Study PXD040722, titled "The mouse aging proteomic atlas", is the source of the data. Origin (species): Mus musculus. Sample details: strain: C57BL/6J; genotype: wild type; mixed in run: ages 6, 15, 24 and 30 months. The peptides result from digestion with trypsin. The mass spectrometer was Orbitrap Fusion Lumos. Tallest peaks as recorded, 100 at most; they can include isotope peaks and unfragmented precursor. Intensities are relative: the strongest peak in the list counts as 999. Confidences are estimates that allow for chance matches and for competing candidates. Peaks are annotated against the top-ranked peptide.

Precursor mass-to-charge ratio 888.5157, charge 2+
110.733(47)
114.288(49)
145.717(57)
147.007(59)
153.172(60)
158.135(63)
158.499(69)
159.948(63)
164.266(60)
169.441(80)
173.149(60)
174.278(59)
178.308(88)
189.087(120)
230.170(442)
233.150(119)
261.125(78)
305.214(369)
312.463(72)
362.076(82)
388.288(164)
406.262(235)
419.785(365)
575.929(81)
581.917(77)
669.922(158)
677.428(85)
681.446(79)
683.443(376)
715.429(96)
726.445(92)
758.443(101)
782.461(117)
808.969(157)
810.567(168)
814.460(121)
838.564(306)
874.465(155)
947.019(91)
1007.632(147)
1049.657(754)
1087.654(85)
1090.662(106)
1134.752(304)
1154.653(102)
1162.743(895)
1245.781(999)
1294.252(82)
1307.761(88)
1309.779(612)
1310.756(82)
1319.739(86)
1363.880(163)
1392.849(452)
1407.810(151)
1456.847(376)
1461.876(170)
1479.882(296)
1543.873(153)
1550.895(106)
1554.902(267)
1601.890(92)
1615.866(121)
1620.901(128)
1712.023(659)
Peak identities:
mz,ion
233.150,y2
406.262,b1
838.564,b2
1049.657,b4
1162.743,b5
1309.779,b6
1456.847,b7
1543.873,b8
874.465,y8-CH4SO
1245.781,b6-CH4SO
1392.849,b7-CH4SO
1479.882,b8-CH4SO
814.460,b9-NH3++
810.567,a2
1134.752,a5
305.214,tag ion
Likeliest peptide: (tmtpro)-TK(tmtpro)PNLM(ox)FSTL
Certainty: near certain
PTMs: a TMTpro tag on the N-terminus, a TMTpro tag on K2 and oxidation on M6
Elemental formula: C68[13C]14H136N14[15N]4O22S
Monoisotopic mass: 1775.0148 Da
Intensity explained: 50%
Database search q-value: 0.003
Neutral mass: 1775.017 Da
Stretches of unproven order: P3-N4, T9-L10